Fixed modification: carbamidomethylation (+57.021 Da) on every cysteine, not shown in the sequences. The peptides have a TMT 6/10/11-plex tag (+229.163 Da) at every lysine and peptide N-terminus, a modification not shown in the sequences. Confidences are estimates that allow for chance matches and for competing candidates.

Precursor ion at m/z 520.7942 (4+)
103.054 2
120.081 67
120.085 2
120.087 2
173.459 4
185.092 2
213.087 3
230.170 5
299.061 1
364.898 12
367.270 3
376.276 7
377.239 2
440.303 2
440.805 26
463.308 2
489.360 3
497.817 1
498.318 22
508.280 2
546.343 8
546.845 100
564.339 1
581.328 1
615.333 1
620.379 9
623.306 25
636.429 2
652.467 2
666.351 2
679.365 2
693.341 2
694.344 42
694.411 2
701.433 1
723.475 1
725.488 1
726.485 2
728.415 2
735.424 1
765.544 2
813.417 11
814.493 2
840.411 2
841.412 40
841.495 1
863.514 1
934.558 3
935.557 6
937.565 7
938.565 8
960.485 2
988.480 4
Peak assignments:
376.276	y1
367.270	y2^2+
440.805	y3^2+
498.318	y4^2+
546.845	y5^2+
364.898	y5^3+
620.379	y6^2+
377.239	b1
508.280	b2
623.306	b3
694.344	b4
841.412	b5
988.480	b6
666.351	a4
813.417	a5
960.485	a6
185.092	internal PD-CO
213.087	internal PD
120.081	immonium F
230.170	tag ion
Interpretation: FMDAFFPDFKK
Reliability: very high, 99%
Could also be: -
Modified residues: only the fixed ones
Chemical formula: C93[13C]12H153N16[15N]3O22S
Monoisotopic mass: 2079.1472 Da
Order not shown by the fragments: none

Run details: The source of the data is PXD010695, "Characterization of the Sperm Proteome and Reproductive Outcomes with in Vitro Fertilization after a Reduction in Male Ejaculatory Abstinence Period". Sample: Homo sapiens. The sample was digested using trypsin. The measurements used Orbitrap Fusion as the mass spectrometer and HCD for fragmentation.